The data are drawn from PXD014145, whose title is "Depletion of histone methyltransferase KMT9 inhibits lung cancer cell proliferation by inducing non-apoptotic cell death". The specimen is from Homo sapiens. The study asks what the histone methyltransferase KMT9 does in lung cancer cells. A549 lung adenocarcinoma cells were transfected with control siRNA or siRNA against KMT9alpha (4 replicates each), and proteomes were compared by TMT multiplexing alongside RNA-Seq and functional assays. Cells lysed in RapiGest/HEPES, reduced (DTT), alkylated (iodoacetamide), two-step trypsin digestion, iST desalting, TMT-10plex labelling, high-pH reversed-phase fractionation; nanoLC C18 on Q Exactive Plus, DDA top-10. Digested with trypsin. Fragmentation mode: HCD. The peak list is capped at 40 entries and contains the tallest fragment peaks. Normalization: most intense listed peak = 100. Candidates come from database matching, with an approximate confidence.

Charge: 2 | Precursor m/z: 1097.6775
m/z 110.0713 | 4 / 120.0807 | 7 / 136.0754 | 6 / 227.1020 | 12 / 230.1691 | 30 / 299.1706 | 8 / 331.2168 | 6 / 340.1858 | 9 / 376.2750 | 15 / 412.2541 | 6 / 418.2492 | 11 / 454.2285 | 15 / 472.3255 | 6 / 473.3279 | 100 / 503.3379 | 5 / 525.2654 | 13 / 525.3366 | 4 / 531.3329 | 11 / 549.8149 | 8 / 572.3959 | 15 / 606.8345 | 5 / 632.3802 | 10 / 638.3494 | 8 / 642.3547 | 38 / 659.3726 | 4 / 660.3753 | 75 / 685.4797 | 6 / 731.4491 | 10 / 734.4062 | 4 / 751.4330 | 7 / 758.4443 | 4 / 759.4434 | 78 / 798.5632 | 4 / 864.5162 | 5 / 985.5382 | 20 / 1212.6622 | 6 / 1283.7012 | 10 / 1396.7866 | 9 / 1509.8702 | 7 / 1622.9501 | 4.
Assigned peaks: int(PE) at 227.1020, cleaved tag at 230.1691, int(INA) at 299.1706, b1 at 331.2168, int(PEI) at 340.1858, y1 at 376.2750, int(INAL) at 412.2541, b2 at 418.2492, int(PEIN) at 454.2285, y2 at 473.3279, a3 at 503.3379, int(PEINA) at 525.2654, b3 at 531.3329, y3 at 572.3959, a4 at 632.3802, int(PEINAL) at 638.3494, b4 at 660.3753, y4 at 685.4797, a5 at 731.4491, b5 at 759.4434, y5 at 798.5632, b7 at 985.5382, b9 at 1212.6622, b10 at 1283.7012, b11 at 1396.7866, b12 at 1509.8702, b13 at 1622.9501
Candidate: [+229.1629]-TSLEVPEINALLLVPK[+229.1629] (99%)
Modified residues: a TMT 6/10/11-plex tag on the N-terminus and a TMT 6/10/11-plex tag on K16
Elemental formula: C96[13C]8H178N20[15N]2O28
Error: +0.7 ppm
Bonds covered: 13 of 15